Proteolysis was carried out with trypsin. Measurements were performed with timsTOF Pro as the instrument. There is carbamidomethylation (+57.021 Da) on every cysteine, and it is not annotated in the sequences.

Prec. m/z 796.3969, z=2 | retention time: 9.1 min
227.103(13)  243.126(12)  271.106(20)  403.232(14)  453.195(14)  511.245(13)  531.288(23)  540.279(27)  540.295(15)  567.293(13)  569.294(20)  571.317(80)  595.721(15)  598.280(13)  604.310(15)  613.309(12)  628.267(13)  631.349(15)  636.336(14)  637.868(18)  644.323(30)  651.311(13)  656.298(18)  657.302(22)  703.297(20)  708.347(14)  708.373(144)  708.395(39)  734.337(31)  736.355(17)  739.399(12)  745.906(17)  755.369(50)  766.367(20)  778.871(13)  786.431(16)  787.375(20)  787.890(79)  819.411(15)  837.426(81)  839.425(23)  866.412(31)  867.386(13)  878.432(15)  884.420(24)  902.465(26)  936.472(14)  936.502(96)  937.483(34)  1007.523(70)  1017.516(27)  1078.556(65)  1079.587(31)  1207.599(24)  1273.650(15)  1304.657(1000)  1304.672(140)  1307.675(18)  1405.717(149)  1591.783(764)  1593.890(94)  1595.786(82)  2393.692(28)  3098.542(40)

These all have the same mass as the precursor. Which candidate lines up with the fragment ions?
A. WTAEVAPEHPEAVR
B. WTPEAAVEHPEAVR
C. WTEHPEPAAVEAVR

B
Matched ions (b and y): 8 for A, 14 for B and 2 for C.

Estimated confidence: firm, 99%
Peak identities:
571.317: y5
708.373: y6
837.426: y7
936.502: y8
1007.523: y9
1078.556: y10
1207.599: y11
604.310: y11²⁺
1304.657: y12
1405.717: y13
656.298: b6
755.369: b7
884.420: b8
511.245: b9²⁺
819.411: y7-H2O
644.323: y12-NH3²⁺
866.412: b8-H2O
787.890: precursor-NH3²⁺
1591.783: precursor
227.103: int PE